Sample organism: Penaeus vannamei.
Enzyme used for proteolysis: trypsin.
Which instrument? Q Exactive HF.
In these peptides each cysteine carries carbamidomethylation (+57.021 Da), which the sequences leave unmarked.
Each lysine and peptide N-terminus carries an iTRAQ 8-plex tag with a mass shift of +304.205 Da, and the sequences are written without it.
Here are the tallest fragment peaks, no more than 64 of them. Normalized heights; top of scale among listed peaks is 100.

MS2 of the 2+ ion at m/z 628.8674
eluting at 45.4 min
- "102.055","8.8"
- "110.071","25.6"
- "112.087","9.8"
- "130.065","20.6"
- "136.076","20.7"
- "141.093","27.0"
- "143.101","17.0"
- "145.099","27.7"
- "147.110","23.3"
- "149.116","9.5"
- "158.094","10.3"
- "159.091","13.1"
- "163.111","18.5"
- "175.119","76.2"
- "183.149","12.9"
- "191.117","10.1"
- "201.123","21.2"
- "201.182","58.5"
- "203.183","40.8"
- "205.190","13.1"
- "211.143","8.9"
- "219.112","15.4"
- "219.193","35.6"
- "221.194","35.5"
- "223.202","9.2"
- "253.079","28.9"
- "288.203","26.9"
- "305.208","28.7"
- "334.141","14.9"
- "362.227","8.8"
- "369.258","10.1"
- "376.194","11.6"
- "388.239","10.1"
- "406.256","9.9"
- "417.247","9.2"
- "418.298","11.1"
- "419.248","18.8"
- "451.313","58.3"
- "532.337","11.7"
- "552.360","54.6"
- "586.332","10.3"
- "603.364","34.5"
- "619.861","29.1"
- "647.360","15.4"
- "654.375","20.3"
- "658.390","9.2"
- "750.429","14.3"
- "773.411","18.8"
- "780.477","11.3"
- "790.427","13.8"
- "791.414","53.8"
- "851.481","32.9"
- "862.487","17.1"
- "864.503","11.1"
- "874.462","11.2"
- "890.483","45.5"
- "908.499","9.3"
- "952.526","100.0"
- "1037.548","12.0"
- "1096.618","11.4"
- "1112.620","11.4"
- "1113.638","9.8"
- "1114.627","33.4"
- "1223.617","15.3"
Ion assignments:
| m/z | ion |
|---|---|
| 112.087 | imm(R-17) |
| 158.094 | y1-17 |
| 175.119 | y1 |
| 376.194 | y3-17 |
| 406.256 | b1 |
| 586.332 | y5-17 |
| 603.364 | y5 |
| 619.861 | parent-18(2+) |
| 654.375 | b3 |
| 750.429 | y6 |
| 851.481 | y7 |
| 864.503 | b5 |
Match: TTFPIFAR, probability 0.99
PTMs: only the fixed ones
Chemical formula: C53[13C]7H93N14[15N]O14
Calculated mass: 1255.7232 Da
Precursor mass error: -2.3 ppm
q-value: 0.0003
Precursor neutral mass: 1255.720 Da